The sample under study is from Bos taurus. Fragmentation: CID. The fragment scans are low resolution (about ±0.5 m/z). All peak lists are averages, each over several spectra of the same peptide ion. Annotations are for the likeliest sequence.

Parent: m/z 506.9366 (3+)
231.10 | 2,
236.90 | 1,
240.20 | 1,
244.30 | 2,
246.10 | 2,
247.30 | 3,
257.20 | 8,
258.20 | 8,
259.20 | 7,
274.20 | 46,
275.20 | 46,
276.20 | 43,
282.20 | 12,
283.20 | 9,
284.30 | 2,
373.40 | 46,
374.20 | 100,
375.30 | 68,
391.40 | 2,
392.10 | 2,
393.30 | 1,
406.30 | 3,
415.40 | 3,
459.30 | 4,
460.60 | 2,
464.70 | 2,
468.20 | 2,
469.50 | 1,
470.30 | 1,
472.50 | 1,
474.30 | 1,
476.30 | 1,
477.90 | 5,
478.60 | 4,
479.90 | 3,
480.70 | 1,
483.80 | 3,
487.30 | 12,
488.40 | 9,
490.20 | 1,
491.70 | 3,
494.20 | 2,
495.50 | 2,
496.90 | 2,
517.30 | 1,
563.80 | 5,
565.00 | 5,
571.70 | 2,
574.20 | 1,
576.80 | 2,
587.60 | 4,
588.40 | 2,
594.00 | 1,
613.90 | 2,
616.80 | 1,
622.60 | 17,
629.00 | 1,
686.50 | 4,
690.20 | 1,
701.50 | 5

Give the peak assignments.
| m/z | ion |
|---|---|
| 258.20 | b2-H2O |
| 282.20 | y5++ |
| 374.20 | b3-NH3 |
| 479.90 | y8++ |
| 487.30 | b4-NH3 |
| 622.60 | y11++ |
| 686.50 | y12++ |
| 701.50 | b12++ |

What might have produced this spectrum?
FKDLGEEHFKGLV
Probability: 99%

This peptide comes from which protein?
Albumin (ALB, P02769), residues 35 to 47.

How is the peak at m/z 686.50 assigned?
m/z 686.50 = y12++; the last 12 residues (KDLGEEHFKGLV), charge 2+.